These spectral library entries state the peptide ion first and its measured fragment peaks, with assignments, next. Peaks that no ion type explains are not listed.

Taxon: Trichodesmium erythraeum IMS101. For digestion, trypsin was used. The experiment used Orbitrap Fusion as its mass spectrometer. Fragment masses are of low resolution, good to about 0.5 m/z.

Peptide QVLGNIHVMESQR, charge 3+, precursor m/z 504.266
373.0 103 b7-H2O++
390.5 153 y3
422.5 137 b8-H2O++
443.9 310 y7++
494.5 228 b5-H2O
500.4 50 y8++
519.4 183 y4
520.4 39 y4 iso1
557.4 36 y9++
585.9 309 y10++
607.5 263 b6-H2O
608.4 105 b6-H2O iso1
642.4 132 y11++
650.4 815 y5
651.3 257 y5 iso1
749.4 999 y6
750.4 384 y6 iso1
886.4 526 y7
887.4 238 y7 iso1
999.5 40 y8
Probability correct: 0.99

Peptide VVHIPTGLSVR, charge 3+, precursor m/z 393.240
158.0 155 y1-NH3
171.1 150 a2
175.1 344 y1
257.2 87 y5-H2O++ or y2-NH3
274.2 169 y2
318.1 125 b3-H2O
336.2 999 b3
343.2 56 y3-H2O
361.2 773 y3
362.2 228 y3 iso1
449.2 278 b4
450.2 95 b4 iso1
474.3 170 y4
531.3 558 y5
632.4 111 y6
711.4 209 y7-H2O
712.4 91 y7-H2O iso1
729.4 119 y7
Probability correct: 0.99

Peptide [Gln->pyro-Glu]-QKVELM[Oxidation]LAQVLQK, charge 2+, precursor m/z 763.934
129.1 120 y1-H2O
222.1 66 b2-H2O
240.1 205 b2
258.2 96 y2-NH3
275.2 81 y2
311.2 53 a3
321.2 70 b3-H2O
322.2 74 b3-NH3
339.2 72 b3
388.3 70 y3
451.2 72 b4-NH3
468.2 62 b4
469.2 148 y4-H2O
553.3 91 a5
615.4 67 y5
686.4 73 y6
799.4 104 y7
946.5 999 y8
1040.4 54 b9
1059.6 119 y9
1139.5 52 b10
Probability correct: 0.99

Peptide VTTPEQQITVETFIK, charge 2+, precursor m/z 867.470
147.1 335 y1
183.0 272 b2-H2O
201.1 460 b2
284.2 371 b3-H2O
399.2 278 b4
508.2 294 y4
594.8 256 y10-H2O++
637.3 284 y5
717.4 410 y12++
736.4 383 y6
767.5 403 y13++
837.5 999 y7
838.4 425 y7 iso1
950.5 340 y8
1078.6 372 y9
1206.7 606 y10
1207.7 259 y10 iso1
1432.7 349 y12
1433.7 236 y12 iso1
Probability correct: 0.99